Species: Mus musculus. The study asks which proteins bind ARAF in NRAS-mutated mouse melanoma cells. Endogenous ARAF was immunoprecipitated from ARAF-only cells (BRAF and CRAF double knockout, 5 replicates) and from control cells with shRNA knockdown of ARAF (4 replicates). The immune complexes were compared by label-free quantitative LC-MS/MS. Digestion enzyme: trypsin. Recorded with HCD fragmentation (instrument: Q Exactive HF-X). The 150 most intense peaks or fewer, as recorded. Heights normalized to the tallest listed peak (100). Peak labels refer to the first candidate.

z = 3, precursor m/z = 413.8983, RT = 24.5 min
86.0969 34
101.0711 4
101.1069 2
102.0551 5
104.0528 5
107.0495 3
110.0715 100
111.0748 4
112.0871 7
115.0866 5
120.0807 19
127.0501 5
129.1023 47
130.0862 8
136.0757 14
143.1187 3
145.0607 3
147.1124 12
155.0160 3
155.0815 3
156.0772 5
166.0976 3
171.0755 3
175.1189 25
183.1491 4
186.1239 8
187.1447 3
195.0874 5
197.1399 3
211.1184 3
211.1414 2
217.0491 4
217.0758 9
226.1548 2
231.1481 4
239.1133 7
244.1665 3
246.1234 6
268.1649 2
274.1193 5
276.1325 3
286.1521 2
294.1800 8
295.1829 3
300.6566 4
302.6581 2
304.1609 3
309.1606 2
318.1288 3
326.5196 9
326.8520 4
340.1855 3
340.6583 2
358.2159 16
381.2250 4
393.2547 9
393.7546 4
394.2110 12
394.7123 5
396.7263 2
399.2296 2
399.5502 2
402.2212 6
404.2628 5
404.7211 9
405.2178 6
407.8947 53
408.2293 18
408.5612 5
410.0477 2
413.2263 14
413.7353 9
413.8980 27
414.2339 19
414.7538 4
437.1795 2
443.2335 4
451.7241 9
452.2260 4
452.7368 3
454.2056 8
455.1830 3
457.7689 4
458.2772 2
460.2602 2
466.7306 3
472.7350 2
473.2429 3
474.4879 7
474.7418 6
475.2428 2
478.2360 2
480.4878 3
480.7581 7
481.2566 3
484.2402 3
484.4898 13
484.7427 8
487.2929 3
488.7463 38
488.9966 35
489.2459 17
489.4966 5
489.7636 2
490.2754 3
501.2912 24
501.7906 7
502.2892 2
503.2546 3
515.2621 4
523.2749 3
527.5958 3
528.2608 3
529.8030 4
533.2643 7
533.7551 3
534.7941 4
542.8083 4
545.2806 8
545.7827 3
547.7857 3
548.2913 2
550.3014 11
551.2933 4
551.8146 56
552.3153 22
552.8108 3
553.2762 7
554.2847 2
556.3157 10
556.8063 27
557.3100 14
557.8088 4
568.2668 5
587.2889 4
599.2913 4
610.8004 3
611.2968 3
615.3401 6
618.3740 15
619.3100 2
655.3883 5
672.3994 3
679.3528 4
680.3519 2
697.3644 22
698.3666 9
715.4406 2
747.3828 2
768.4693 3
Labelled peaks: 86.0969 = immonium L/I, 102.0551 = immonium E, 110.0715 = immonium H, 111.0748 = immonium H M+1, 112.0871 = immonium R-NH3, 175.1189 = y1+, 211.1184 = a2+, 239.1133 = b2+, 286.1521 = y2-H2O+, 304.1609 = y2+, 318.1288 = int(TSE), 393.2547 = y6++, 393.7546 = y6++ M+1, 407.8947 = parent-H2O+++, 408.2293 = parent-H2O+++ M+1, 408.5612 = parent-H2O+++ M+2, 413.8980 = parent+++, 414.2339 = parent+++ M+1, 437.1795 = b4-H2O+, 443.2335 = y3-NH3+, 455.1830 = b4+, 457.7689 = y7++, 460.2602 = y3+, 501.2912 = y8++, 501.7906 = y8++ M+1, 502.2892 = y8++ M+2, 542.8083 = y9-H2O++, 551.8146 = y9++, 552.3153 = y9++ M+1, 556.3157 = y4-NH3+, 568.2668 = b5+, 655.3883 = y5-NH3+, 768.4693 = y6-NH3+
Candidates, best first:
1. HTSELVLRER (prob. 0.99)
Chemical formula: C52H90N18O17 | Calculated monoisotopic mass: 1238.6731 Da | Precursor error: -0.1 ppm | Matched intensity: 39% | Backbone bonds with an ion: 8 of 9 | From protein: RNA-binding protein 45 (Rbm45, Q8BHN5) | Position in protein: 35-44 | Organism: Mus musculus | Order not shown by the fragments: V6-L7